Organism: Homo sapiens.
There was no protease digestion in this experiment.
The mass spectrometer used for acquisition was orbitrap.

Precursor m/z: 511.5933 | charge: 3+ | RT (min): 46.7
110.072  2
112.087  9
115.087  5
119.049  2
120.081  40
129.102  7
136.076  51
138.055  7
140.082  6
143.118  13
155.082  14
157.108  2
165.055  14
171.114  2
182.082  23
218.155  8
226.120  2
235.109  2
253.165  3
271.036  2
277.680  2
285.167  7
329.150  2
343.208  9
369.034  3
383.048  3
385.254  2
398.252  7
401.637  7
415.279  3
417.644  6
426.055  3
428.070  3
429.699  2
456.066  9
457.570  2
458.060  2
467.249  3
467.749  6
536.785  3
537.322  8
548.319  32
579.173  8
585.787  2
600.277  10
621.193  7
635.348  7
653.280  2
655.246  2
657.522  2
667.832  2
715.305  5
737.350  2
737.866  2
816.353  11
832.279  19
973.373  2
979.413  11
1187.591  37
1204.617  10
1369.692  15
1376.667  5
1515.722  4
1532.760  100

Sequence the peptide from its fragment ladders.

The precursor's neutral mass is 1531.758 Da, given m/z 511.5933 and charge 3+.

y series, C-terminal end first, starting from the mass of water plus a proton (19.018):
y1 182.082: +163.064 = Y
y2 329.150: +147.068 = F
y4 600.277: +271.127 = possibly D + R
y5 715.305: +115.028 = D
y6 816.353: +101.048 = T
y7 979.413: +163.060 = Y
y? 1376.667: +397.254 = a stretch of undetermined residues
Mass difference, last y ion to MH+: 156.10 = R

b ladder, read from the N-terminal end, beginning with a proton (1.007):
b2 285.167: +284.160 = possibly Q + R
b3 398.252: +113.085 = L/I
b? 1204.617: +806.365 = a stretch of undetermined residues
Taking water and the last b ion from MH+ leaves 310.14 = possibly F + Y

Between the cleavages of b 285.167 and y 1376.667, by the precursor mass: 128.06 = Q
Between the cleavages of b 398.252 and y 979.413, by the precursor mass: 156.11 = R

Combined: RQLRYTD{271.127}FY. These steps give only the mass of each gap. L is written for L/I.

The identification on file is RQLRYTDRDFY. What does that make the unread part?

Gap 271.127 -> RD (271.128)
The whole peptide comes to 1531.753 Da, against 1531.758 measured.

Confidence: 99%
Labelled peaks: 112.087 -> Imm-R-NH3, 120.081 -> Imm-F, 136.076 -> Imm-Y, 182.082 -> y1, 277.680 -> b4++, 285.167 -> b2, 329.150 -> y2, 398.252 -> b3, 467.249 -> b7++, 536.785 -> b8-NH3++, 537.322 -> b4-NH3, 600.277 -> y4, 667.832 -> b10-NH3++, 715.305 -> y5, 816.353 -> y6, 979.413 -> y7, 1187.591 -> b9-NH3, 1204.617 -> b9, 1376.667 -> y10, 1532.760 -> precursor